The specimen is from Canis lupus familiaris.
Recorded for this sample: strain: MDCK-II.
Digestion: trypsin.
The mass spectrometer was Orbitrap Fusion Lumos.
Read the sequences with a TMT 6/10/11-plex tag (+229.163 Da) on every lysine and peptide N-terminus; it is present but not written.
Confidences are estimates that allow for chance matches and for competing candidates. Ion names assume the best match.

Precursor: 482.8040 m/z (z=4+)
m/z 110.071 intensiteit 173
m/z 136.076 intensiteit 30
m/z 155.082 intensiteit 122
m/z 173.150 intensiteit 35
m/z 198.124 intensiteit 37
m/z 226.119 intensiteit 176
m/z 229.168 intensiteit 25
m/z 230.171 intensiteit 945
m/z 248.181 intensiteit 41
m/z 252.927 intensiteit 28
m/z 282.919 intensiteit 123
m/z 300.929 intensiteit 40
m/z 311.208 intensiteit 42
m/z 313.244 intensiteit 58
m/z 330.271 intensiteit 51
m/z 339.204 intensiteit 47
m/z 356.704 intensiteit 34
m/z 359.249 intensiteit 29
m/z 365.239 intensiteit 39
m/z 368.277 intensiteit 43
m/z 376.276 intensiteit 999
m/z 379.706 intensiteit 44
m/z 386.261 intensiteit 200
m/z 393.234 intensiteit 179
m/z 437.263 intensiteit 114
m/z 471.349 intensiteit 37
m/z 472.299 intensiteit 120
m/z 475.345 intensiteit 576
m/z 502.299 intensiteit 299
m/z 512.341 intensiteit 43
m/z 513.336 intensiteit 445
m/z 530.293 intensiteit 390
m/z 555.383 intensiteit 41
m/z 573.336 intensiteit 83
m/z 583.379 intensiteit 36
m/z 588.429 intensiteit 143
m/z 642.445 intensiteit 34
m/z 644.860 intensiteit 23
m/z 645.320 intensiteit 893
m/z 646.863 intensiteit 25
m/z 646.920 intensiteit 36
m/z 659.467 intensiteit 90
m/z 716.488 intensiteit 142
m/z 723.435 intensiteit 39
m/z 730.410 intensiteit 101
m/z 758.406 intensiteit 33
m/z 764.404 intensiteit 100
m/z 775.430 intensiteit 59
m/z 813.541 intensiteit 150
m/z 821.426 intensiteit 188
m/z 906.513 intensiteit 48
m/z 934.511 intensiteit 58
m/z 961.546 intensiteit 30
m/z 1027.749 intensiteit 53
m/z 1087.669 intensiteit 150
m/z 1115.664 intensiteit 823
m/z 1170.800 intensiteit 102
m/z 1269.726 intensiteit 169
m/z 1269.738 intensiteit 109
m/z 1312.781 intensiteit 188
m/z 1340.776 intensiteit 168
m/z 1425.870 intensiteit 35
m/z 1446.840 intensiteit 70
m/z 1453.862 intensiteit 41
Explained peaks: immonium H = 110.071, immonium Y = 136.076, int. PG = 155.082, int. PGA = 226.119, whole tag = 230.171, int. PGAL = 339.204, y1-17 = 359.249, a1 = 365.239, y1 = 376.276, b4^2 = 379.706, b1 = 393.234, int. IK = 471.349, y2 = 475.345, a2 = 502.299, int. KPG = 512.341, b2 = 530.293, int. KPGA = 583.379, y3 = 588.429, y8^2 = 642.445, b3 = 645.320, y4 = 659.467, y5 = 716.488, int. HDIK = 723.435, a4 = 730.410, b4 = 758.406, y6 = 813.541, a5 = 1087.669, b5 = 1115.664, y7 = 1170.800, b7 = 1269.738, a8 = 1312.781, b8 = 1340.776, a9 = 1425.870, b9 = 1453.862
Leading candidate: YHDIKPGALVK - near certain
Mods: only the fixed ones; Molecular formula: C82[13C]12H153N18[15N]3O21; Calculated monoisotopic mass: 1927.1864 Da; Precursor mass error: +0.3 ppm; Explained intensity: 75%; Cleavages seen: 10 of 10; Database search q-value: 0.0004; Protein match: Protein RRP5 homolog (PDCD11, A0A8P0SFM0); Location: 447-457; Organism: Canis lupus; Observed mass: 1927.187 Da